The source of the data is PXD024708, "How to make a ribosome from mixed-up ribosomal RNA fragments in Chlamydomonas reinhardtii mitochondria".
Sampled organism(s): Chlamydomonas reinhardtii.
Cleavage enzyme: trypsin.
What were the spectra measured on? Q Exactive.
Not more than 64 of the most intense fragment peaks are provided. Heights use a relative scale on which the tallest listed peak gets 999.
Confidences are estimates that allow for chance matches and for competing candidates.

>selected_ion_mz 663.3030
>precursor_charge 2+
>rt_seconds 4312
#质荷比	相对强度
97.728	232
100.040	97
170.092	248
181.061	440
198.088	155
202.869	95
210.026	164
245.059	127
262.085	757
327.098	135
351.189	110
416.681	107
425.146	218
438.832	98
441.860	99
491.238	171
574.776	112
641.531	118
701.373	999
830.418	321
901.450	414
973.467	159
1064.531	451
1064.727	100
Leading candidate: NM[+15.9949]YAEPLGAGMR
Reliability: 90%
Precursor mass error: +0.8 ppm; Intensity explained: 63%; Cleavages seen: 5 of 11; Protein match: Pyruvate dehydrogenase E1 component subunit alpha (CHLRE_07g337650v5, A0A2K3DKC3); Position in protein: 367-378; Taxon: Chlamydomonas reinhardtii
Assignments:
mz,ion
198.09,b2-CH4SO
245.06,b2-NH3
262.09,b2
351.19,y7++
425.15,b3
491.24,y5
701.37,y7
830.42,y8
901.45,y9
1064.53,y10